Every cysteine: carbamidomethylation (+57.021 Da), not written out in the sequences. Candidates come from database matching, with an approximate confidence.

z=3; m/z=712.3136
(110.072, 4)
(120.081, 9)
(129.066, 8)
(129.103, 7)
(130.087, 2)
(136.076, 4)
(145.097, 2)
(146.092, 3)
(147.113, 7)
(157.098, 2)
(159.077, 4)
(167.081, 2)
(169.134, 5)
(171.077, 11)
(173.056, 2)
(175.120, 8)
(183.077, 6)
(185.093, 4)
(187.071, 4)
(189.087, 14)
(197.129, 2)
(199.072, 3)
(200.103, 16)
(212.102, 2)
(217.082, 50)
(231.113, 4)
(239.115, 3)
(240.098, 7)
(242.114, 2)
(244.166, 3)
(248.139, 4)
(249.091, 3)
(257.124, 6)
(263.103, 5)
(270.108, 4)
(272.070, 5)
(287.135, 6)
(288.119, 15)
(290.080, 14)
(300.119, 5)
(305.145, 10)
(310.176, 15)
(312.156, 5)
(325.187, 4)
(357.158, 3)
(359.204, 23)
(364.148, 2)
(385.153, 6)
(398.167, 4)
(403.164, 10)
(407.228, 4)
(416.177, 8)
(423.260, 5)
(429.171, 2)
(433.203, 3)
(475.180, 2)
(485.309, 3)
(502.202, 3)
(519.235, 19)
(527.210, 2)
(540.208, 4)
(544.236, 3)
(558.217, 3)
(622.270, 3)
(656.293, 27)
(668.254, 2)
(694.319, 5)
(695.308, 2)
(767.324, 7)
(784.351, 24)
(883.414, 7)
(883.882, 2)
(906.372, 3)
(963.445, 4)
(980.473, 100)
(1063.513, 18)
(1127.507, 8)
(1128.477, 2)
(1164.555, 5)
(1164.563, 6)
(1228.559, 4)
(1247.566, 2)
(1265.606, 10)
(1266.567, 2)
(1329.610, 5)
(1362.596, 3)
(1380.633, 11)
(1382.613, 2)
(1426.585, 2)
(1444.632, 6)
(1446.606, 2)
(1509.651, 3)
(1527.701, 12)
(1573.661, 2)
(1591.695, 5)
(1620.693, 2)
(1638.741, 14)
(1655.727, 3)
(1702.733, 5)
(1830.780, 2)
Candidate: TDAQQFDTTM[Oxidation]PVQHCPSR - near certain, 99%
PTMs: oxidation on M10 | Precursor error: -0.9 ppm | Intensity explained: 67% | Cleavages seen: 15 of 17 | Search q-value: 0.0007 | Residues whose order the peaks leave open: T1-D2, P16-S17
Assignments:
110.072 → imm H
120.081 → imm F
157.098 → internal-PS-CO
159.077 → internal-DA-CO
167.081 → internal-PS-H2O
169.134 → internal-PV-CO
175.120 → y1
185.093 → internal-PS
187.071 → internal-DA
189.087 → a2
197.129 → internal-PV
199.072 → b2-H2O
200.103 → internal-AQ
217.082 → b2
249.091 → internal-TM[Oxidation]
257.124 → internal-QQ
263.103 → internal-FD
270.108 → b3-H2O
288.119 → b3
325.187 → internal-PVQ
359.204 → y3
364.148 → internal-FDT
398.167 → b4-H2O
416.177 → b4
519.235 → y4
527.210 → b5-NH3
544.236 → b5
622.270 → internal-PVQHC
656.293 → y5
767.324 → y6-NH3
784.351 → y6
883.414 → y7
963.445 → y8-NH3
980.473 → y8
1063.513 → y9-CH4SO
1127.507 → y9
1164.555 → y10-CH4SO
1228.559 → y10
1265.606 → y11-CH4SO
1329.610 → y11
1380.633 → y12-CH4SO
1444.632 → y12
1527.701 → y13-CH4SO
1591.695 → y13
1702.733 → y14-NH3
1830.780 → y15-NH3

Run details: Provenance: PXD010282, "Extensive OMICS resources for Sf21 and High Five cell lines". Organisms in this study: Spodoptera frugiperda and Trichoplusia ni. Experimental condition: strain: Sf21; material: cells; extract: tryptic peptides, high pH reversed-phase prefractionated; method: MaxQuant Andromeda peak list, HCD FTMS. Cleavage enzyme: trypsin. Where isotope peaks gave a fragment's charge, it was converted to its singly charged m/z.